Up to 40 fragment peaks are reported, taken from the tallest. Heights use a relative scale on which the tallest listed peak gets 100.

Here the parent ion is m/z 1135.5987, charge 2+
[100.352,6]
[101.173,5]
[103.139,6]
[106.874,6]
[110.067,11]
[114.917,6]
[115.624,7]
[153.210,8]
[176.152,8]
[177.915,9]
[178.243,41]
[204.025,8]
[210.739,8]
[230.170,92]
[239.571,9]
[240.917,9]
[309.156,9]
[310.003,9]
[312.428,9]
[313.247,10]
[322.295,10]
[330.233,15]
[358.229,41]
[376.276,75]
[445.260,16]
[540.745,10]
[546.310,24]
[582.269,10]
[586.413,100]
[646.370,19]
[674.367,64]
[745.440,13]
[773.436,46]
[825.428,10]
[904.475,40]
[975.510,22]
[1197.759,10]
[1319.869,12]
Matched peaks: y1 +K[TMT6plex] (376.276) | y3 +PL (586.413) | b1 +[TMT6plex]-Q (358.229) | b2 +S (445.260) | b3 +T (546.310) | b4 +Q (674.367) | b5 +V (773.436) | b6 +M (904.475) | b7 +A (975.510) | a1 (330.233) | a4 (646.370) | a5 (745.440) | whole tag (230.170)
Proposed peptides:
1. [TMT6plex]-QSTQVMAASMSAFDPLK[TMT6plex] (0.99)
PTMs: a TMT 6/10/11-plex tag on the N-terminus and a TMT 6/10/11-plex tag on K17 | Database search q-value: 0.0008 | Species: Homo sapiens | Neutral mass: 2269.183 Da

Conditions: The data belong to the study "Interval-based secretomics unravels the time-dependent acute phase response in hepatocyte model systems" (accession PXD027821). Species of origin: Homo sapiens. The study measures time-resolved protein secretion of the hepatocyte cell lines HepG2 and HepaRG after acute-phase stimulation with IL1b or IL6, using short serum-free collection windows over several days. It also tests ADAM and matrix metalloprotease inhibitors, such as TAPI-0, for their effect on cell surface shedding. Samples were multiplexed with TMT labels. Recorded for this sample: material: secretome (cell culture supernatant). Enzymatic digestion was performed using trypsin. The experiment used Q Exactive as its mass spectrometer.